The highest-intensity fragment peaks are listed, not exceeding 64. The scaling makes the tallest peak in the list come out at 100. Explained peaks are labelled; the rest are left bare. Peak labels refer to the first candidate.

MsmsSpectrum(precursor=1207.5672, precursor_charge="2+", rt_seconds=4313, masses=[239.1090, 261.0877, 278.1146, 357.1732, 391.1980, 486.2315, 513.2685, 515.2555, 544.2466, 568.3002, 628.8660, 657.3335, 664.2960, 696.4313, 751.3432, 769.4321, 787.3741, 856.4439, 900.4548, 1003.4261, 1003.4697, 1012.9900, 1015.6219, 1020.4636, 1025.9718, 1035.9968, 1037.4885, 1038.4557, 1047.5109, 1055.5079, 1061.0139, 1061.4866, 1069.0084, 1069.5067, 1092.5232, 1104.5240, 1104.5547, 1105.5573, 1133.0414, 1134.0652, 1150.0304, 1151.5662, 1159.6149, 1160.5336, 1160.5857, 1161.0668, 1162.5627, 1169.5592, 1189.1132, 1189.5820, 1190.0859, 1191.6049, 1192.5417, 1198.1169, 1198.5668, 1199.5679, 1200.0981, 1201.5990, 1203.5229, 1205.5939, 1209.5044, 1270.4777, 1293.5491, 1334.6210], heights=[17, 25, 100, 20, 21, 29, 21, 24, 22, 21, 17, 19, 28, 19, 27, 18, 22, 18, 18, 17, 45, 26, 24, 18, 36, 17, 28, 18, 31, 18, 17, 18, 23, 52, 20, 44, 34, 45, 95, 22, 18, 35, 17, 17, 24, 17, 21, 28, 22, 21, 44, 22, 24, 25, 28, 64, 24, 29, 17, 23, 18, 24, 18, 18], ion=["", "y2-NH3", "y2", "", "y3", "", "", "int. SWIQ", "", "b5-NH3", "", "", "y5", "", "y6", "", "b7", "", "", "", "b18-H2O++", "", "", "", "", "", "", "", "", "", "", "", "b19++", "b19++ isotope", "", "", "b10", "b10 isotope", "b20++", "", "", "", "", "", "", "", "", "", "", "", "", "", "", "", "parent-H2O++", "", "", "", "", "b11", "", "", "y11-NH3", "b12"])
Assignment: KIDLDSDGFLTESELSSWIQM, probability 90%
Modified residues: none | Elemental formula: C106H164N24O38S | Mass error: -6.7 ppm | Bonds covered: 9 of 20 | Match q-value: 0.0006 | From protein: Reticulocalbin-2 (RCN2, Q14257) | Taxon: Homo sapiens | Cleavage: one end was not made by the enzyme | Order not fixed by the main ion series: K1-D7, G8-L10, S13-L15, S17-W18

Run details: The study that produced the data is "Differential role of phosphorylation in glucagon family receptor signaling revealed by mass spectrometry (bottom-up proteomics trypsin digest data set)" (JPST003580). The sample originates from Homo sapiens. Sample conditions: strain: FreeStyle 293-F; material: cells; treatment: vehicle (DMSO); time: 10 min. The digest was prepared with trypsin.